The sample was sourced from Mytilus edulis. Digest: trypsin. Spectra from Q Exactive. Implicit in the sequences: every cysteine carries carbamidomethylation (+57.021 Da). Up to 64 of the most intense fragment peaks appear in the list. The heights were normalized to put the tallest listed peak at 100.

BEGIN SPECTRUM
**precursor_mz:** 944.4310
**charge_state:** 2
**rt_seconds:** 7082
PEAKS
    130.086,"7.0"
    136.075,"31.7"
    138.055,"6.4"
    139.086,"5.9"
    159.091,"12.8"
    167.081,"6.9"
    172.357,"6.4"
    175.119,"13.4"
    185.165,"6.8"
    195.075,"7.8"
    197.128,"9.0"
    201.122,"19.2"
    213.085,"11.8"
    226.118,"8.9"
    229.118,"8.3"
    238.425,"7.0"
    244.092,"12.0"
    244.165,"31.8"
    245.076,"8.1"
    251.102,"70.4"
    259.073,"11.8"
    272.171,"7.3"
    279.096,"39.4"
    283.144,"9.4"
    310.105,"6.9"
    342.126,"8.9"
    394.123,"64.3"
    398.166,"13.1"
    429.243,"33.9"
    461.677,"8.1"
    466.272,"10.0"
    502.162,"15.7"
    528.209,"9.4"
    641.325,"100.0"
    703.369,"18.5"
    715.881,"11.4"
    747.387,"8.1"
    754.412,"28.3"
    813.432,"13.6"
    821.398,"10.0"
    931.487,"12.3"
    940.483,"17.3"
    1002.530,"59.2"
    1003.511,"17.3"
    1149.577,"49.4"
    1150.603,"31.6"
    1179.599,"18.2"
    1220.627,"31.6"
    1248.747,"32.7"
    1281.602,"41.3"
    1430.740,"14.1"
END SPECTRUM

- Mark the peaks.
  y(2) 244.165 | y(4) 429.243 | y(6) 641.325 | y(7) 754.412 | y(8) 940.483 | y(11) 1281.602 | b(2) 279.096 | b(3) 394.123 | y(1)-NH3 130.086 | a(2) 251.102 | int PD 213.085 | int QP 226.118 | int DE 245.076 | int PDE 342.126 | int PDGQ 398.166 | int PDEW 528.209 | imm(Y) 136.075 | imm(W) 159.091

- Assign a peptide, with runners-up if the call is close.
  {"DYDVNPDEWLPDGQPK": 0.90}